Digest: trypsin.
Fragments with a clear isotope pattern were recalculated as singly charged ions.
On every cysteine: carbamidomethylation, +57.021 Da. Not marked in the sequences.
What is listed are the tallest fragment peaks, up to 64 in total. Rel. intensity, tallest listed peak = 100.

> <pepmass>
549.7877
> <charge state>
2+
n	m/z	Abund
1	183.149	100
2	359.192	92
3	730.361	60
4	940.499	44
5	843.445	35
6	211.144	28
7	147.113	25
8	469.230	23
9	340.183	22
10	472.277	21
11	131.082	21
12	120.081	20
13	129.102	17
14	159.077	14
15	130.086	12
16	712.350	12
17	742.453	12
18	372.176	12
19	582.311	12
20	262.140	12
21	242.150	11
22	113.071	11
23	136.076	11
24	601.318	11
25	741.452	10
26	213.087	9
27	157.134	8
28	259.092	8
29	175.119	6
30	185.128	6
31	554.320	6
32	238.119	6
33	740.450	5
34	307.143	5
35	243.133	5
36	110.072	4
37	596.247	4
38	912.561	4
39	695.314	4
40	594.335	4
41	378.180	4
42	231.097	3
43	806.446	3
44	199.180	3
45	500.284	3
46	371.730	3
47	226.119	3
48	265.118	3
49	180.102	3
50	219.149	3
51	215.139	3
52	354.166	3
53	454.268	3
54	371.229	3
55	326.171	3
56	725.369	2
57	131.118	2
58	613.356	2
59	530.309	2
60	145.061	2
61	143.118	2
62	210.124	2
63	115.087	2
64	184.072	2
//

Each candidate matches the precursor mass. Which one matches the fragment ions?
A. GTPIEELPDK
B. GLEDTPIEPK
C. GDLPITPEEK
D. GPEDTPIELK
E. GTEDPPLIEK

Candidate A: GTPIEELPDK. The counts of b and y ions that match are 9 for A, 1 for B, 1 for C, 1 for D and 3 for E.

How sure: very strong
Peak labels:
y1 147.113
y2 262.140
y3 359.192
y4 472.277
y5 601.318
y6 730.361
y7 843.445
y8 940.499
b2 159.077
y1-H2O 129.102
y1-NH3 130.086
y4-H2O 454.268
y6-H2O 712.350
b3-H2O 238.119
a2 131.082
int. PI-CO 183.149
int. PI 211.144
int. PD 213.087
int. IE-CO 215.139
int. EE-CO 231.097
int. IE 243.133
int. EE 259.092
int. LPD 326.171
int. IEE-H2O 354.166
int. IEE 372.176
int. PIEE 469.230
int. PIEEL 582.311